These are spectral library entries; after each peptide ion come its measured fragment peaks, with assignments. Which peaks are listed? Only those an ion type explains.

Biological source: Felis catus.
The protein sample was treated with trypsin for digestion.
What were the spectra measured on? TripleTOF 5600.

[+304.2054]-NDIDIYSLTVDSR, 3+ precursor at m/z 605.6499
158.091,22% = y1-NH3
175.116,57% = y1
262.152,58% = y2
419.247,20% = b1
534.281,57% = b2
577.291,48% = y5
647.375,21% = b3
690.375,27% = y6
762.398,100% = b4
777.401,25% = y7
875.488,21% = b5
940.472,40% = y8
Confidence: 99%